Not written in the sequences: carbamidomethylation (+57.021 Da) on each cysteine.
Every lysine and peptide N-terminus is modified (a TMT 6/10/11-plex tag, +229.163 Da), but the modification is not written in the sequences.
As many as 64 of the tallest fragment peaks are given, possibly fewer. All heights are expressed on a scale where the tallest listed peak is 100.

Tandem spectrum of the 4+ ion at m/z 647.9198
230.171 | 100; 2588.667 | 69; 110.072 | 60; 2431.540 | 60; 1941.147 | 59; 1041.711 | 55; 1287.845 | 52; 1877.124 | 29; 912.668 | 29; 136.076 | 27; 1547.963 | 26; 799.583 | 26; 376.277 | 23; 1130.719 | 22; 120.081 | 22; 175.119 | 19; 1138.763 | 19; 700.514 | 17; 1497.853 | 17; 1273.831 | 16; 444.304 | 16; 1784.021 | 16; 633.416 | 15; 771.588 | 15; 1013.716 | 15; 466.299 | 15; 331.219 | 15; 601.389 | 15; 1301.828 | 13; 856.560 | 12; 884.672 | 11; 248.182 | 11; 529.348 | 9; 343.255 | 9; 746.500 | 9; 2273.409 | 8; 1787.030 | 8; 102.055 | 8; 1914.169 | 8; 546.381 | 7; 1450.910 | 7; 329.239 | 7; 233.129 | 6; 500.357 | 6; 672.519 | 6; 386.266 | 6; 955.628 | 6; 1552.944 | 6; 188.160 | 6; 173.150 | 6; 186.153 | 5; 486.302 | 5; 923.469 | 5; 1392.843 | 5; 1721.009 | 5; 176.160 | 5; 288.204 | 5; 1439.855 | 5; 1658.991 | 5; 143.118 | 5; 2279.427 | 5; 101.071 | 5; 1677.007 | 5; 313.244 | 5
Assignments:
- imm. E, 102.055
- imm. Y, 136.076
- tag ion, 230.171
- b1, 343.255
- y1, 376.277
- y3, 546.381
- y4, 633.416
- a2, 672.519
- b2, 700.514
- y5, 746.500
- a3, 771.588
- b3, 799.583
- a4, 884.672
- b4, 912.668
- a5, 1013.716
- b5, 1041.711
- b6, 1138.763
- a7, 1273.831
- y8, 1287.845
- b7, 1301.828
- y9, 1450.910
- y10, 1547.963
- y11-H2O, 1658.991
- y11, 1677.007
- precursor, 2588.667
Peptide candidates: {"LKVLEPYPSKLSGLK": "99%"}
Mods: only the fixed ones | Chemical formula: C111[13C]16H214N22[15N]4O29 | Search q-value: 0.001 | Protein match: Leucine--tRNA ligase, cytoplasmic (LARS1, Q9P2J5) | Protein's organism: Homo sapiens | Order not fixed by the main ion series: P8-K10, G13-L14

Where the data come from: The sample analysed here came from Homo sapiens. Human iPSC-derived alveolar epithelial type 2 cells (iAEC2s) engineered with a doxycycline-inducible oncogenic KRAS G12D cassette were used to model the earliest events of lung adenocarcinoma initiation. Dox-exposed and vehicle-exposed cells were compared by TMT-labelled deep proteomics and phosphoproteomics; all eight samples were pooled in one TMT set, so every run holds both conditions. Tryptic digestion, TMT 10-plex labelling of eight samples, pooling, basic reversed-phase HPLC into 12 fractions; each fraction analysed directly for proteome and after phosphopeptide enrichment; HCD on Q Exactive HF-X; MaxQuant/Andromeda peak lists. Recorded for this sample: strain: iPSC line with NKX2-1 GFP and SFTPC tdTomato reporters; material: iPSC-derived alveolar epithelial type 2 cells; genotype: doxycycline-inducible KRAS G12D in AAVS1; extract: whole proteome; tmt mix: doxycycline vs vehicle. The protease here was trypsin. MS used: Q Exactive HF-X. Fragment peaks have been charge-reduced to 1+ wherever their charge could be determined.